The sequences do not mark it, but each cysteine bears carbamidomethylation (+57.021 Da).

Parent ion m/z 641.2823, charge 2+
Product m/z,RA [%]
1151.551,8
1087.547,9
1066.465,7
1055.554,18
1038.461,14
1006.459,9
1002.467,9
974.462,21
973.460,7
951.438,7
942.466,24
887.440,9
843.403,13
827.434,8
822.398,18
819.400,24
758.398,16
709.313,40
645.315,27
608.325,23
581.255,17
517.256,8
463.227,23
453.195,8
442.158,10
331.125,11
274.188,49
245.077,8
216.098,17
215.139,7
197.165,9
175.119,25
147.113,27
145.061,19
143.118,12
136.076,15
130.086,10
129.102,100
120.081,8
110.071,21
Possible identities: {"SGADEIQQMM[+15.9949]R": "50%", "SGADEIQQM[+15.9949]MR": "45%"}
These differ only in where the modification sits.
Ions assigned under the best match: 709.313 is y5, 645.315 is y5-CH4SO, 175.119 is y1, 145.061 is b2, 822.398 is y6, 216.098 is b3, 581.255 is y4, 758.398 is y6-CH4SO, 331.125 is b4, 442.158 is b5-H2O, 887.440 is y7-CH4SO, 1002.467 is y8-CH4SO, 453.195 is y3, 517.256 is y4-CH4SO, 951.438 is y7, 1066.465 is y8

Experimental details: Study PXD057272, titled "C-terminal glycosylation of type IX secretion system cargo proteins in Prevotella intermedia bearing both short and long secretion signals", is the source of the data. The sample was taken from Prevotella intermedia ATCC 25611 = DSM 20706. Cleaved with trypsin. The instrument in this experiment was Orbitrap Fusion Lumos.